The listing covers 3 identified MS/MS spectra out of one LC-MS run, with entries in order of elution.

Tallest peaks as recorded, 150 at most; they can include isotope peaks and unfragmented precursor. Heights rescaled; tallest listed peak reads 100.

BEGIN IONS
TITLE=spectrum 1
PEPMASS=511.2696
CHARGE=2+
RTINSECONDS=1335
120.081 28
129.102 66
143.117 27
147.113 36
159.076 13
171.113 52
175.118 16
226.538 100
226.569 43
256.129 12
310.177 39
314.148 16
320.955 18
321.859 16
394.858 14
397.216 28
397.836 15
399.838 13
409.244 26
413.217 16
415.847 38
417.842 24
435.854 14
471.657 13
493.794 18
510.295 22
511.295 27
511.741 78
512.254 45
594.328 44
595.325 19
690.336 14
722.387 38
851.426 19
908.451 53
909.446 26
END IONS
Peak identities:
129.10,y1-18
143.12,a2
147.11,y1
171.11,b2
310.18,y2
409.24,y3
594.33,y6
722.39,y8
851.43,y9
908.45,y10
909.45,y10+i
Proposed peptides:
- LGEGAGGAVYK - confident, 99%

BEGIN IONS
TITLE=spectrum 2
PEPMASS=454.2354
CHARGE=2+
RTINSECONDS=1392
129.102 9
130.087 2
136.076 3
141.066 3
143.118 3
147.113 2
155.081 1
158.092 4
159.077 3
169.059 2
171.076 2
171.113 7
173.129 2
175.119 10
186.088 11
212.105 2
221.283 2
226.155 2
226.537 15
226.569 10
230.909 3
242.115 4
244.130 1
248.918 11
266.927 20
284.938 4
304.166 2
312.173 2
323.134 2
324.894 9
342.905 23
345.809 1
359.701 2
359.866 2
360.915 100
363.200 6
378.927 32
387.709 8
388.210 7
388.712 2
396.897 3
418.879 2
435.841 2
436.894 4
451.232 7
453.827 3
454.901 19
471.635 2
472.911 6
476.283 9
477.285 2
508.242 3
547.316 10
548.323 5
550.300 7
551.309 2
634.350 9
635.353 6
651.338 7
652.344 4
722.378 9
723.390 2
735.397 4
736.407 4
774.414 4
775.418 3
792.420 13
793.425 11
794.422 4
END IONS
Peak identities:
158.09,a2
169.06,b2-17
175.12,y1
186.09,b2
304.17,y2
451.23,y3
550.30,y4
651.34,y5
652.34,y5+i
722.38,y6
Proposed peptides:
- ANATVFER - fairly confident, 90%
Probably co-isolated: LGTSALTSR (2+), giving b2 171.11, y3 363.20, y4 476.28, y5 547.32, y6 634.35, y7 735.40, y8 792.42

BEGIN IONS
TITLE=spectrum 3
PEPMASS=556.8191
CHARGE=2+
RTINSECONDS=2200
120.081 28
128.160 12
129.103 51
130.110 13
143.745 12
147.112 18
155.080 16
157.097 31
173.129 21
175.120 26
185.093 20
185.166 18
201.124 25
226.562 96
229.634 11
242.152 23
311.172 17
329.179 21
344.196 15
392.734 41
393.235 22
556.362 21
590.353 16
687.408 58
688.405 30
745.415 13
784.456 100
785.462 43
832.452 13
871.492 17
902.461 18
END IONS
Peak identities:
129.10,y1-18
147.11,y1
157.10,internal SP-28
185.09,internal SP
201.12,y2-17
242.15,b3
311.17,b4-18
329.18,b4
392.73,y8^2
393.24,y8^2+i
590.35,y6
687.41,y7
784.46,y8
785.46,y8+i
871.49,y9
Proposed peptides:
- AGLSPPGTLTAK - fairly confident, 90%

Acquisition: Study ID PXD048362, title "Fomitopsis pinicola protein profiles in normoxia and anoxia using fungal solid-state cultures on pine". Organism(s): Fomitopsis pinicola. Cleaved with trypsin. Acquired on Orbitrap Exploris 480.